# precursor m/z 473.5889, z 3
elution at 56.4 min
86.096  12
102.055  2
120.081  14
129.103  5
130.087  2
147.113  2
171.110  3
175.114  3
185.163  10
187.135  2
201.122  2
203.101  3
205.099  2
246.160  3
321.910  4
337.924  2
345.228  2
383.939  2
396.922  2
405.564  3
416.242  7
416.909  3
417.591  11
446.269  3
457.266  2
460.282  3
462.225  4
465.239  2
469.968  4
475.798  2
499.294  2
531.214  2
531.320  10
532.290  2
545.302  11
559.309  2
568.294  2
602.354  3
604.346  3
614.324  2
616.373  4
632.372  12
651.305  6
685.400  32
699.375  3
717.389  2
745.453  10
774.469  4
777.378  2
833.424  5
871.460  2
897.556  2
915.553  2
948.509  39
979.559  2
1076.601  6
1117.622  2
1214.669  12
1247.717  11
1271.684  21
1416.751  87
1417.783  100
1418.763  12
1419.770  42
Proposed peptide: FGPDSPLKSEITK, probability 90%
Modifications: none | Elemental formula: C64H103N15O21 | Mass error: -0.3 ppm | Matched intensity: 17% | Bonds covered: 6 of 12 | Observed mass: 1417.745 Da
Explained peaks:
* 147.113 = y1
* 915.553 = y8
* 1117.622 = y10
* 559.309 = y10++
* 1214.669 = y11
* 1271.684 = y12
* 205.099 = b2
* 465.239 = b9++
* 129.103 = y1-H2O
* 130.087 = y1-NH3
* 897.556 = y8-H2O
* 1418.763 = p
* 86.096 = imm L/I
* 102.055 = imm E
* 120.081 = imm F

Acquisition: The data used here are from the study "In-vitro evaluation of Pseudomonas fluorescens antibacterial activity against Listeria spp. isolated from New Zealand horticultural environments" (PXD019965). Sample organism: Pseudomonas fluorescens. Conditions of this sample: material: cells; medium: BHI broth; time: 24 h growth; extract: whole-cell lysate, tryptic digest. The digesting enzyme was trypsin. What were the spectra measured on? TripleTOF 6600.